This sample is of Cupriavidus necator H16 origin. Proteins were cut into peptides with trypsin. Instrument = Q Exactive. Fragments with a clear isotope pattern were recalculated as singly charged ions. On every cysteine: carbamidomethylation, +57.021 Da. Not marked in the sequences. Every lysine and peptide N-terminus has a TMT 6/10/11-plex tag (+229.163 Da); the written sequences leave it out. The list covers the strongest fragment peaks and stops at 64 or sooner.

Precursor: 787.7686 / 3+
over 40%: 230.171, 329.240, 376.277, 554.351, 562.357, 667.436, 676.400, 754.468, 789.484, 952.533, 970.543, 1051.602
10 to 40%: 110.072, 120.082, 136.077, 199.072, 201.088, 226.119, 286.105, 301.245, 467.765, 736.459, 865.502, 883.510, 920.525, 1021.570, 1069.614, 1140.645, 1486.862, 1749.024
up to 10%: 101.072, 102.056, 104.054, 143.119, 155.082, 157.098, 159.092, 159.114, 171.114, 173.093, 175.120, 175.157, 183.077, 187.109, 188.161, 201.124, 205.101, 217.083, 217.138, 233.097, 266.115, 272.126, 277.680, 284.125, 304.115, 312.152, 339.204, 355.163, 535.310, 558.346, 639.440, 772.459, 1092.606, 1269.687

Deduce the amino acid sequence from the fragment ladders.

The neutral mass is 2360.284 Da for the 3+ precursor at m/z 787.7686.

We read the y series from the C-terminus, starting from water plus a proton (19.018):
y1 376.277: +357.259 = K(+229.16)
y2 562.357: +186.080 = W
y3 676.400: +114.043 = N
y4 789.484: +113.084 = L/I
y5 920.525: +131.041 = M
y6 1021.570: +101.045 = T
y7 1092.606: +71.036 = A
Spacing between the final y ion and MH+: 1268.69 = residues left unassigned

b ions in order from the N-terminus, measured from a proton (1.007):
b1 329.240: +328.233 = V with the terminal +229.16
b3 554.351: +225.111 = a gap, perhaps P + Q
b4 667.436: +113.085 = L/I
b5 754.468: +87.032 = S
b6 883.510: +129.042 = E
b7 970.543: +87.033 = S
b8 1069.614: +99.071 = V
b9 1140.645: +71.031 = A
b10 1269.687: +129.042 = E

Sequence with mass gaps: V[gap 225.111]LSESVAEATMLNWK. Each L may be isoleucine.

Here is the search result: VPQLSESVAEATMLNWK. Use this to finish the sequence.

- PQ: calculated 225.111, observed 225.111
Whole peptide: calculated 2360.282 Da, measured 2360.284.

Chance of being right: 99%
Ions assigned: 101.072 [Imm-Q], 102.056 [Imm-E], 104.054 [Imm-M], 143.119 [int. VA-CO], 155.082 [int. AT-H2O], 159.092 [Imm-W], 159.114 [int. SV-CO], 171.114 [int. VA], 173.093 [int. AT], 183.077 [int. AE-H2O], 187.109 [int. SV], 199.072 [int. SE-H2O], 201.088 [int. AE], 201.124 [int. LS], 205.101 [int. TM-CO], 217.083 [int. SE], 226.119 [int. PQ], 230.171 [intact tag], 233.097 [int. TM], 272.126 [int. AEA], 286.105 [int. SES-H2O], 301.245 [a1], 304.115 [int. SES], 329.240 [b1], 339.204 [int. PQL], 376.277 [y1], 554.351 [b3], 562.357 [y2], 639.440 [a4], 667.436 [b4], 676.400 [y3], 736.459 [b5-H2O], 754.468 [b5], 772.459 [y4-NH3], 789.484 [y4], 865.502 [b6-H2O], 883.510 [b6], 920.525 [y5], 952.533 [b7-H2O], 970.543 [b7], 1021.570 [y6], 1051.602 [b8-H2O], 1069.614 [b8], 1092.606 [y7], 1140.645 [b9], 1269.687 [b10]